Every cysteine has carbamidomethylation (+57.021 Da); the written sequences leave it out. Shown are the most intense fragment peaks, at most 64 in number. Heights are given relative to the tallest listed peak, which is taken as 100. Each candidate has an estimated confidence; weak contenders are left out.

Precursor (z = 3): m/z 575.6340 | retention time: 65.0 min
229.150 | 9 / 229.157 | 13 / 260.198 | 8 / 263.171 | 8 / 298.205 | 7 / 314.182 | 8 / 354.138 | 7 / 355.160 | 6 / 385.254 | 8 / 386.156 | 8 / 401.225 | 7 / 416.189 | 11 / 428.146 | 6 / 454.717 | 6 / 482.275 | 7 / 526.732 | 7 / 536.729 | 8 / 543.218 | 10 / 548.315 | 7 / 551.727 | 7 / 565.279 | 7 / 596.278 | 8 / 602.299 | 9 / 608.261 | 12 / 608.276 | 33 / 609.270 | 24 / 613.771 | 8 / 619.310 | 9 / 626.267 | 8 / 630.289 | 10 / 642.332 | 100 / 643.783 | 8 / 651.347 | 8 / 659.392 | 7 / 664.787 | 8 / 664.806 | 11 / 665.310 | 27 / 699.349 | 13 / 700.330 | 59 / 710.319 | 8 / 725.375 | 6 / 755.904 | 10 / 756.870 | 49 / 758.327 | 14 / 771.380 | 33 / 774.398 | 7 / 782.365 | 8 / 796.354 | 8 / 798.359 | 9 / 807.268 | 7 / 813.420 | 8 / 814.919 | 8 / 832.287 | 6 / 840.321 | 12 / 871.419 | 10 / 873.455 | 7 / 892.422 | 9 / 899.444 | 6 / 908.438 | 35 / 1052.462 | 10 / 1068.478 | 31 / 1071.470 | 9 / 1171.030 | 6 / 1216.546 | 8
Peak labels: y5 = 642.332, y11++ = 700.330, y12++ = 756.870, y7 = 908.438, y9++ = 608.276, y6 = 771.380, y8 = 1068.478, y2 = 229.157, y10++ = 664.806, y3 = 385.254, y13++ = 813.420, y7++ = 454.717
ID: VLLALFCHEPCRPL
Conf.: 0.99
Theoretical neutral mass: 1723.8902 Da | Explained intensity: 45% | Backbone bonds with an ion: 11 of 13 | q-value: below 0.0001 | Taxon: Homo sapiens | Neutral mass: 1723.880 Da | Order taken from the database: P10-C11, P13-L14

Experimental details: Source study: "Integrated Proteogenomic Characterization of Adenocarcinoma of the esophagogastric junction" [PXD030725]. The sample originates from Homo sapiens. The sample: material: esophagogastric junction tissue. Digested with trypsin. MS/MS acquired on autoflex.